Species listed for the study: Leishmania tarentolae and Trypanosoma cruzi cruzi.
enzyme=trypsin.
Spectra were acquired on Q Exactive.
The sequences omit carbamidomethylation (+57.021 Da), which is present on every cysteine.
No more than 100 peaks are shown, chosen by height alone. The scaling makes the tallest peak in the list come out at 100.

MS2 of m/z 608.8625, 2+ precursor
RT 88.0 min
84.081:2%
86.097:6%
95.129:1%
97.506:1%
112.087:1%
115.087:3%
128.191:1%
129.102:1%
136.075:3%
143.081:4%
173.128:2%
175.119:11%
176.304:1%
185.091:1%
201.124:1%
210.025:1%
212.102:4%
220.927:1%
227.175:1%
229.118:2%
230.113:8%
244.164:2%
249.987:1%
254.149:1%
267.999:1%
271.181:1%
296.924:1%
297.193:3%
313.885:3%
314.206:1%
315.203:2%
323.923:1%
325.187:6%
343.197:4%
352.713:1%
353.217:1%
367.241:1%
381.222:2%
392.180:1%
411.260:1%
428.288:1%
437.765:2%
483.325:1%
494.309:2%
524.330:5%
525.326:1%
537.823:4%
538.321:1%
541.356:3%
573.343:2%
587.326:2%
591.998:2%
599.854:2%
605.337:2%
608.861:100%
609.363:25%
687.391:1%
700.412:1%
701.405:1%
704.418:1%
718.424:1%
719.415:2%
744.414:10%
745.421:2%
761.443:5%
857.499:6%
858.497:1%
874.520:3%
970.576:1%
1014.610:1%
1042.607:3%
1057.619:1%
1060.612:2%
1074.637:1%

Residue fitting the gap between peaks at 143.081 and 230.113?
Peak-to-peak difference 87.032; matches serine (S), residue mass 87.032.

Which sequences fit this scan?
AASLLGYPLRR (confident, 99%)

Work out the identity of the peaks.
86.097: imm L/I, 112.087: imm R-NH3, 115.087: a2, 136.075: imm Y, 143.081: b2, 173.128: internal-SL-CO, 175.119: y1, 201.124: internal-SL, 212.102: b3-H2O, 227.175: internal-LL, 230.113: b3, 314.206: internal-SLL, 315.203: a4, 325.187: b4-H2O, 343.197: b4, 352.713: y5++, 353.217: y5++ M+1, 367.241: internal-PLR, 381.222: y6++, 437.765: y7++, 494.309: y8++, 524.330: y4-NH3, 537.823: y9++, 538.321: y9++ M+1, 541.356: y4, 573.343: y10++, 599.854: p-H2O++, 608.861: p++, 609.363: p++ M+1, 687.391: y5-NH3, 704.418: y5, 744.414: y6-NH3, 745.421: y6-NH3 M+1, 761.443: y6, 857.499: y7-NH3, 858.497: y7-NH3 M+1, 874.520: y7, 970.576: y8-NH3, 1014.610: a10, 1042.607: b10, 1057.619: y9-NH3, 1074.637: y9

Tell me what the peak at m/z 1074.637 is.
Identity of m/z 1074.637: y9 - the last 9 residues (SLLGYPLRR), charge 1+.

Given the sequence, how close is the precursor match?
Referenced to the computed m/z of 608.8617, the error is +1.4 ppm.

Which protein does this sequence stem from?
Uncharacterized protein (C3747_211g30, A0A2V2VUA8, Trypanosoma cruzi), residues 11 to 21; it is shared, with other genes numbering 2.

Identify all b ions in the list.
b2, b3, b4 and b10.